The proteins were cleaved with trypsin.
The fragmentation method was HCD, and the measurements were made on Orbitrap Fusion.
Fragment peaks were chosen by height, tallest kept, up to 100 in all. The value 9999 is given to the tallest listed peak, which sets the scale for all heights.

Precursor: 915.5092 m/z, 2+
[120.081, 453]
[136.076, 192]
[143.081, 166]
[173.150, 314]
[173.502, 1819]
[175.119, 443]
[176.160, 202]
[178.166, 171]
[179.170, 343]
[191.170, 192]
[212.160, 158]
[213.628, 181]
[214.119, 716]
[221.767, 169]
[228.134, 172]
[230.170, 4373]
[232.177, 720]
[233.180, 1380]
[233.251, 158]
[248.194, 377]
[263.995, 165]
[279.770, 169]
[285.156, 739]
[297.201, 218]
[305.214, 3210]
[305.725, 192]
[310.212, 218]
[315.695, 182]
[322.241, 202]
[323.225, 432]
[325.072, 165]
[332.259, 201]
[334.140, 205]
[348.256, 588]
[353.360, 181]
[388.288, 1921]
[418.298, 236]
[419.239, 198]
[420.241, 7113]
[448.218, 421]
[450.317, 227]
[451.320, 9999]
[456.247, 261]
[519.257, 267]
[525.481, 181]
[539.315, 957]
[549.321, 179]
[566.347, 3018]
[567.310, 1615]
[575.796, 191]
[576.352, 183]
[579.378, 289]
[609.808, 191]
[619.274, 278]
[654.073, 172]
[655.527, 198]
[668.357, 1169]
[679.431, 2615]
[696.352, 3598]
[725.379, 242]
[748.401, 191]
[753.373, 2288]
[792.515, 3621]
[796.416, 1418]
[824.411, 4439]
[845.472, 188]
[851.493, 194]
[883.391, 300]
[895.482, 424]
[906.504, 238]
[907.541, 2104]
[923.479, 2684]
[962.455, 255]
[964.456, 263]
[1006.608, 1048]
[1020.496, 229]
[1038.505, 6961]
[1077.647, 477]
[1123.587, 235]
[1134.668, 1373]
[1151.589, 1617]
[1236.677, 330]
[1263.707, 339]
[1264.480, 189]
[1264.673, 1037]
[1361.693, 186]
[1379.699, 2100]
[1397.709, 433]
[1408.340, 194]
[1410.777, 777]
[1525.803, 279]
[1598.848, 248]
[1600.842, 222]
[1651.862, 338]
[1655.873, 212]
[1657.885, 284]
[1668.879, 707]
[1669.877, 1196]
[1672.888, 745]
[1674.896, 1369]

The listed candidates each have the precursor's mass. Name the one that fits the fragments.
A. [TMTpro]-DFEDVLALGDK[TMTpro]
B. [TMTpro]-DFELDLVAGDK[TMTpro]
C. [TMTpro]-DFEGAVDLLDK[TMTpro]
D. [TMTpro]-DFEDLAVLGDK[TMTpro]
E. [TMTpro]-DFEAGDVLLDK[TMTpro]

Candidate C: [TMTpro]-DFEGAVDLLDK[TMTpro]. The b and y ions that match come to 10 for A, 10 for B, 20 for C, 10 for D and 16 for E.

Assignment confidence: 99%
Annotated peaks: [(120.081, "imm F"), (228.134, "internal GAV"), (305.214, "tag ion"), (334.140, "internal FEG"), (420.241, "b1"), (451.320, "y1"), (539.315, "a2"), (549.321, "y2-17"), (566.347, "y2"), (567.310, "b2"), (668.357, "a3"), (679.431, "y3"), (696.352, "b3"), (725.379, "a4"), (753.373, "b4"), (792.515, "y4"), (796.416, "a5"), (824.411, "b5"), (895.482, "a6"), (906.504, "p-18^2+"), (907.541, "y5"), (923.479, "b6"), (1006.608, "y6"), (1020.496, "b7-18"), (1038.505, "b7"), (1077.647, "y7"), (1123.587, "a8"), (1134.668, "y8"), (1151.589, "b8"), (1236.677, "a9"), (1263.707, "y9"), (1264.673, "b9"), (1361.693, "b10-18"), (1379.699, "b10"), (1410.777, "y10")]